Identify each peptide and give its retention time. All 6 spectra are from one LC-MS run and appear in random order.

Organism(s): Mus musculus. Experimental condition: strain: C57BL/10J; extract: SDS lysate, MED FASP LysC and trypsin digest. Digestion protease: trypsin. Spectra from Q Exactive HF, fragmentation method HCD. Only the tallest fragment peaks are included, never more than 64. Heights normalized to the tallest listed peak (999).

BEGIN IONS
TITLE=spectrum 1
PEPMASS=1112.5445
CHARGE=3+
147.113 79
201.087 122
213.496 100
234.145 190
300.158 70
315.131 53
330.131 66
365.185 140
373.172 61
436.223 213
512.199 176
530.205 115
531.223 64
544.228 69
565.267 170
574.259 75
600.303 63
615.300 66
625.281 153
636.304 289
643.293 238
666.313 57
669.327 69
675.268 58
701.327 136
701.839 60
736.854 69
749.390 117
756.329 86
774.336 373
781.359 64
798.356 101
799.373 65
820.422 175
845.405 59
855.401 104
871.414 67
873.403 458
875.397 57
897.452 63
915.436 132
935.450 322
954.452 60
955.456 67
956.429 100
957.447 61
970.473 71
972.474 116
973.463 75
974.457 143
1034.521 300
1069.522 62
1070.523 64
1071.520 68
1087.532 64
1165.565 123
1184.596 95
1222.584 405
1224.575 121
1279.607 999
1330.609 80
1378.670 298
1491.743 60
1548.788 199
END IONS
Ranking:
1. EAVDDIMVTLNEAASEVGLVGGMVDAIAEAMSK, 99%
Explained peaks: 147.113 y1 | 201.087 b2 | 234.145 y2 | 300.158 b3 | 315.131 internal NEA | 330.131 internal VDD | 365.185 y3 | 373.172 internal SEVG | 436.223 y4 | 512.199 b5-H2O | 530.205 b5 | 565.267 y5 | 615.300 a6 | 625.281 b6-H2O | 636.304 y6 | 643.293 b6 | 749.390 y7 | 756.329 b7-H2O | 774.336 b7 | 820.422 y8 | 845.405 a8 | 855.401 b8-H2O | 873.403 b8 | 935.450 y9 | 956.429 b9-H2O | 974.457 b9 | 1034.521 y10 | 1069.522 b10-H2O | 1070.523 b10-H2O 13C | 1071.520 b10-H2O 13C2 | 1087.532 b10 | 1165.565 y11 | 1222.584 y12 | 1279.607 y13 | 1330.609 b12 | 1378.670 y14 | 1491.743 y15 | 1548.788 y16
tR = 108.0 min

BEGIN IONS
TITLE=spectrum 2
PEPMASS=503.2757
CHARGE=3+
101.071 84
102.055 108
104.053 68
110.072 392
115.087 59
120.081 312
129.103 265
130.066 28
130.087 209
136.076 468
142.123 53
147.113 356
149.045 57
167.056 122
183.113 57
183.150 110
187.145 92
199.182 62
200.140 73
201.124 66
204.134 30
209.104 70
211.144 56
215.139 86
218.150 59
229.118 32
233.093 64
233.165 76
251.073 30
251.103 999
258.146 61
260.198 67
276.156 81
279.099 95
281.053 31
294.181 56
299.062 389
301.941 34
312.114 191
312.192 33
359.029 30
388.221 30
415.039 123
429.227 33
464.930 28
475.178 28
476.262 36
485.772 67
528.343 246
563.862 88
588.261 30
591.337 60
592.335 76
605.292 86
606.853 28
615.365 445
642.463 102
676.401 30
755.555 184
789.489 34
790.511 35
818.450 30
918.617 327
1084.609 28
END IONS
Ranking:
1. DYCAHYLIRLLK, 99%
Explained peaks: 110.072 imm. H | 129.103 y1-H2O | 130.087 y1-NH3 | 136.076 imm. Y | 147.113 y1 | 187.145 y3^2 | 209.104 internal AH | 251.103 a2 | 260.198 y2 | 279.099 b2 | 312.114 internal CAH | 464.930 y11^3 | 475.178 internal YCAH | 528.343 y8^2 | 563.862 y9^2 | 606.853 y10-NH3^2 | 615.365 y10^2 | 642.463 y5 | 755.555 y6 | 918.617 y7
tR = 83.3 min

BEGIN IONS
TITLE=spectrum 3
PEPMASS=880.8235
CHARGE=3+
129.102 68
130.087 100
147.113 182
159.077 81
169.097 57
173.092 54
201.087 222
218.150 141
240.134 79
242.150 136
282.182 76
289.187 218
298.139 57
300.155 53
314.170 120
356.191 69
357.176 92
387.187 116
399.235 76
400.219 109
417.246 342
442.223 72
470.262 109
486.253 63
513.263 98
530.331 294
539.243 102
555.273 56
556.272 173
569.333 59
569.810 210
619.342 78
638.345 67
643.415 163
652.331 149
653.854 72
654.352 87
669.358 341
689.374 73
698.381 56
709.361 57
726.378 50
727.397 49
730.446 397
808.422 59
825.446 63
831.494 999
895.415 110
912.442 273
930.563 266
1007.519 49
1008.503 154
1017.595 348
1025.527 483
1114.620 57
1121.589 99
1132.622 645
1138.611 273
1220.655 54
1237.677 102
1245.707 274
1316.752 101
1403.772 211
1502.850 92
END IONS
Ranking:
1. AEIQNLGGELIVSALDSVTSLIQAAK, 99%
Explained peaks: 129.102 y1-H2O | 130.087 y1-NH3 | 147.113 y1 | 159.077 internal SA | 173.092 a2 | 201.087 b2 | 218.150 y2 | 242.150 internal IQ | 289.187 y3 | 300.155 internal GEL | 314.170 b3 | 356.191 internal IQN | 357.176 internal LGGE | 387.187 internal SALD | 399.235 y4-H2O | 400.219 y4-NH3 | 417.246 y4 | 530.331 y5 | 539.243 b5-NH3 | 556.272 b5 | 643.415 y6 | 652.331 b6-NH3 | 669.358 b6 | 698.381 a7 | 726.378 b7 | 730.446 y7 | 831.494 y8 | 895.415 b9-NH3 | 912.442 b9 | 930.563 y9 | 1007.519 b10-H2O | 1008.503 b10-NH3 | 1017.595 y10 | 1025.527 b10 | 1114.620 y11-H2O | 1121.589 b11-NH3 | 1132.622 y11 | 1138.611 b11 | 1220.655 b12-NH3 | 1237.677 b12 | 1245.707 y12 | 1316.752 y13 | 1403.772 y14 | 1502.850 y15
tR = 107.2 min

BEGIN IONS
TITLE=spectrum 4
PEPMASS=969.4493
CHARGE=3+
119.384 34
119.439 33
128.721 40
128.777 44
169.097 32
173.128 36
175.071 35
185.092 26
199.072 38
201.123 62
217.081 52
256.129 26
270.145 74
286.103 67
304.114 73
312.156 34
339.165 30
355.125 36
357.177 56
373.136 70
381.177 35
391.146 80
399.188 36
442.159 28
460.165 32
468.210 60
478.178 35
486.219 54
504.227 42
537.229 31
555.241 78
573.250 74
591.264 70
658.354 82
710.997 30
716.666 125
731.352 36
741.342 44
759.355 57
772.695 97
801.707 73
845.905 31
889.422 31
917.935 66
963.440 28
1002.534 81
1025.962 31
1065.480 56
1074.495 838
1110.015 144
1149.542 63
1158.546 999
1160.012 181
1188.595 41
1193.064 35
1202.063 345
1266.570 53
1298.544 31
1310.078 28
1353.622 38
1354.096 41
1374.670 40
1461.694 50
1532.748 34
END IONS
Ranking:
1. LSSSESPAPDTGSSAASGEADTSRPGTQQK, 98%
Explained peaks: 169.097 internal PA | 173.128 a2 | 175.071 internal SS | 185.092 internal SP | 199.072 internal SE-H2O | 201.123 b2 | 217.081 internal SE | 256.129 internal SPA | 270.145 b3-H2O | 286.103 internal SSE-H2O | 304.114 internal SSE | 357.177 b4-H2O | 373.136 internal GEAD | 381.177 internal PAPD | 391.146 internal SSSE | 486.219 b5-H2O | 504.227 b5 | 573.250 b6-H2O | 591.264 b6 | 658.354 y6 | 731.352 y14^2 | 741.342 b8-H2O | 759.355 b8 | 845.905 y17^2 | 889.422 y18^2 | 917.935 y19^2 | 963.440 precursor-H2O^3 | 1002.534 y9 | 1025.962 y21^2 | 1065.480 y22-H2O^2 | 1074.495 y22^2 | 1110.015 y23^2 | 1149.542 y24-H2O^2 | 1158.546 y24^2 | 1188.595 y11 | 1193.064 y25-H2O^2 | 1202.063 y25^2 | 1266.570 y26^2 | 1310.078 y27^2 | 1353.622 y28^2 | 1374.670 y13 | 1461.694 y14 | 1532.748 y15
tR = 34.9 min

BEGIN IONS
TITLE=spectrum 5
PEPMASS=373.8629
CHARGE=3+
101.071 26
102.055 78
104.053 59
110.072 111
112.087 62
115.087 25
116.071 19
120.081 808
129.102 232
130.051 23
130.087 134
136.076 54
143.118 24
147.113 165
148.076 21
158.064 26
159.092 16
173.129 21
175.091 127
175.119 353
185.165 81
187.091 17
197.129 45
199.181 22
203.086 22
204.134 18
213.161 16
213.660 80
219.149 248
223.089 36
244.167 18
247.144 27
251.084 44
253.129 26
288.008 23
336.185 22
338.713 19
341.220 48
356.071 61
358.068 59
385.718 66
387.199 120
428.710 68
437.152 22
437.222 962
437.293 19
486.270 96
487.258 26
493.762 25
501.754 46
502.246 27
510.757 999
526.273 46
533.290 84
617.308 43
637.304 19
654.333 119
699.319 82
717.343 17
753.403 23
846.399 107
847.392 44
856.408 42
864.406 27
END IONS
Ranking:
1. VFCVQRPDR, 99%
Explained peaks: 101.071 imm. Q | 112.087 imm. R-NH3 | 120.081 imm. F | 175.091 internal CV-CO | 175.119 y1 | 203.086 internal CV | 219.149 a2 | 223.089 internal FC-CO | 247.144 b2 | 251.084 internal FC | 336.185 y5^2 | 385.718 y6^2 | 387.199 y3 | 428.710 y7-NH3^2 | 437.222 y7^2 | 501.754 y8-H2O^2 | 502.246 y8-NH3^2 | 510.757 y8^2 | 526.273 y4-NH3 | 654.333 y5-NH3 | 753.403 y6-NH3 | 856.408 y7-NH3
tR = 37.6 min

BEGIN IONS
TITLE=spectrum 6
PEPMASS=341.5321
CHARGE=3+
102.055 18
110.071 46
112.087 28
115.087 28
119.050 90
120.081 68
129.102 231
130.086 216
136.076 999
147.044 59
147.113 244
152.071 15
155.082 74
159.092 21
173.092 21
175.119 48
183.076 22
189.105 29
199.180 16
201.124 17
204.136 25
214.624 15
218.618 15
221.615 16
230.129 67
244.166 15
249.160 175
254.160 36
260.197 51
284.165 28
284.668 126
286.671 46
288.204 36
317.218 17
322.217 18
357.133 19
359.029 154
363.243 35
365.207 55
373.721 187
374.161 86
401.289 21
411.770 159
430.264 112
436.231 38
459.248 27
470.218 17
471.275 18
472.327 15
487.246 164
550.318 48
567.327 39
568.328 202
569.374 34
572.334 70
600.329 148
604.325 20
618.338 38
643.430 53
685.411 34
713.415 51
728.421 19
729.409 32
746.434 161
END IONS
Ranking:
1. YICNRIIK, 99%
Explained peaks: 112.087 imm. R-NH3 | 129.102 y1-H2O | 130.086 y1-NH3 | 136.076 imm. Y | 147.113 y1 | 249.160 a2 | 260.197 y2 | 322.217 y5^2 | 365.207 y6-NH3^2 | 373.721 y6^2 | 374.161 internal CNR | 430.264 y7^2 | 487.246 internal ICNR | 643.430 y5 | 729.409 y6-NH3 | 746.434 y6
tR = 40.2 min